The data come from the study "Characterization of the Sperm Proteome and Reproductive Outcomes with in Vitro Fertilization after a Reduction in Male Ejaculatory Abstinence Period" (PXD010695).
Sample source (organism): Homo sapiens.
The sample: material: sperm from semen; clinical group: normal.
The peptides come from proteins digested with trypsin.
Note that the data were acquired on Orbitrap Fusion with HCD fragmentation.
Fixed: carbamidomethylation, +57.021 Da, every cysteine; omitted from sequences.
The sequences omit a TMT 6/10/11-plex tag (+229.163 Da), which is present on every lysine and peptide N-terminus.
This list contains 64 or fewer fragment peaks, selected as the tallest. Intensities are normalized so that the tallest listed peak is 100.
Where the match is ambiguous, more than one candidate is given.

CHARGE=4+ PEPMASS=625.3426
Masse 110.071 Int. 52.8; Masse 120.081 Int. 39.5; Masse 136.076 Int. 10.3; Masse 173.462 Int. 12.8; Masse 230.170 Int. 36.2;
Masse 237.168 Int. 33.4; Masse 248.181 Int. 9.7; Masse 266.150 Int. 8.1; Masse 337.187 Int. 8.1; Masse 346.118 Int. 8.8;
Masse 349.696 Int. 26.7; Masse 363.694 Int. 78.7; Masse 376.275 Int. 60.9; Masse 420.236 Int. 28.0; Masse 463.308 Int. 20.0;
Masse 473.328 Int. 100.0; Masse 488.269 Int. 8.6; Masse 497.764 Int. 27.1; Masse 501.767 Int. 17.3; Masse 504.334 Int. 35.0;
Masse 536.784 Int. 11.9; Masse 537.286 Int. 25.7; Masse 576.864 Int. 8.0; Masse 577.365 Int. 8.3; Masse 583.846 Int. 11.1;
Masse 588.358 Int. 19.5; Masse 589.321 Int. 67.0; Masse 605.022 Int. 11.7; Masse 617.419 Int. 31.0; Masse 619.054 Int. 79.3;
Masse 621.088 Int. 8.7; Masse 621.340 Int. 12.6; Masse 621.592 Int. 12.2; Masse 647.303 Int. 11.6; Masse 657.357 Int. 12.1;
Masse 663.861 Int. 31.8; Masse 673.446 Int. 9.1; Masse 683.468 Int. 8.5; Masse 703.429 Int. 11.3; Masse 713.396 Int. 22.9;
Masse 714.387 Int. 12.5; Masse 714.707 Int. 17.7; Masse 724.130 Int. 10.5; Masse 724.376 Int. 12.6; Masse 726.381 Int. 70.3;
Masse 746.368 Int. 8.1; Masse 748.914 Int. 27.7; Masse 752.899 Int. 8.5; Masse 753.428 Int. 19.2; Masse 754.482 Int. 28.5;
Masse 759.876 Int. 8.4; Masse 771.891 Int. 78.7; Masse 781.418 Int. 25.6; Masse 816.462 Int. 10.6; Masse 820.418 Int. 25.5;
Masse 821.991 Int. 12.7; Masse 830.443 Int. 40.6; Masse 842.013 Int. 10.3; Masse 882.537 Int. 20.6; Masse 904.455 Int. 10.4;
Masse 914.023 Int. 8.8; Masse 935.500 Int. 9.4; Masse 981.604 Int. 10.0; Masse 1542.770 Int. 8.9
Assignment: LMDHIYAVCGQVQHLQK, probability 0.99
Elemental formula: C105[13C]8H182N28[15N]2O29S2
Monoisotopic mass: 2497.3340 Da
Precursor error: +2.9 ppm
Explained intensity: 49%
Bond coverage: 13 of 16
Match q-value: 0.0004
Precursor neutral mass: 2497.341 Da
Fragment assignments: 363.694 = b4 2+, 726.381 = b4, 589.321 = b3, 376.275 = y1, 110.071 = imm(H), 830.443 = y12 2+, 230.170 = tag ion, 504.334 = y2, 663.861 = y9 2+, 617.419 = y3, 754.482 = y4, 420.236 = b5 2+, 748.914 = y11 2+, 537.286 = b7 2+, 713.396 = y10 2+, 882.537 = y5, 501.767 = b6 2+, 621.340 = precursor-NH3 4+ M+1, 621.592 = precursor-NH3 4+ M+2, 583.846 = y8 2+, 136.076 = imm(Y), 981.604 = y6, 346.118 = CGQ internal, 621.088 = precursor-NH3 4+